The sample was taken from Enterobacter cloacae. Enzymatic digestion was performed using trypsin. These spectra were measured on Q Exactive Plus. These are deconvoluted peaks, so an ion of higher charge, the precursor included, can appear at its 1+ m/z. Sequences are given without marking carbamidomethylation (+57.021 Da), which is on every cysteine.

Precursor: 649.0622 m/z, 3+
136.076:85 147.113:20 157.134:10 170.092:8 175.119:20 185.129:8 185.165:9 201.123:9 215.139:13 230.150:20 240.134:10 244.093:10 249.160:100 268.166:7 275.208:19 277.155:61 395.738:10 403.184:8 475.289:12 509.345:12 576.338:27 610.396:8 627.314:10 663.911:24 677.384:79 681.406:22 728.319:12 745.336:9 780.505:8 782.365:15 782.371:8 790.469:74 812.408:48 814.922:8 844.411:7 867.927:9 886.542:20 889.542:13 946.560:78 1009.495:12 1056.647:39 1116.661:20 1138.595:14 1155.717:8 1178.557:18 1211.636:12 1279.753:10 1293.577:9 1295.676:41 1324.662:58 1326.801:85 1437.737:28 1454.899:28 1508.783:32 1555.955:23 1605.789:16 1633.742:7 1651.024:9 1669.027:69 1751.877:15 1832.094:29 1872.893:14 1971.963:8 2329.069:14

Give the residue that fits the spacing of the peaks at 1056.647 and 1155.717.
Subtraction gives 99.070, which matches the residue mass of valine (V) (99.068).

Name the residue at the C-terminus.
Lysine [K].

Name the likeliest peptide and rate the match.
1. LYLTKPLGIGVLTTAEKK, 99%

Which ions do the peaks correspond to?
136.08 → Y immonium
147.11 → y1+
215.14 → int. LT
230.15 → int. TK
249.16 → a2+
268.17 → int. PLG
275.21 → y2+
277.16 → b2+
395.74 → y7++
403.18 → int. TTAE
475.29 → y4+
576.34 → y5+
663.91 → y13++
677.38 → y6+
790.47 → y7+
886.54 → b8+
889.54 → y8+
946.56 → y9+
1056.65 → b10+
1116.66 → y11+
1155.72 → b11+
1326.80 → y13+
1454.90 → y14+
1555.96 → y15+
1651.02 → y16-H2O+
1669.03 → y16+
1832.09 → y17+

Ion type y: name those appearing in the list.
y1, y2, y4, y5, y6, y7, y8, y9, y11, y13, y14, y15, y16 and y17.

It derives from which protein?
Selenide, water dikinase (selD, A0A7H8UHW2), residues 174 to 191.

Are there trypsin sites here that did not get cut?
The enzyme failed to cut after K17, giving a count of 1.

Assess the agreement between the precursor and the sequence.
Using the theoretical m/z of 649.0626, one obtains an error of -0.6 ppm.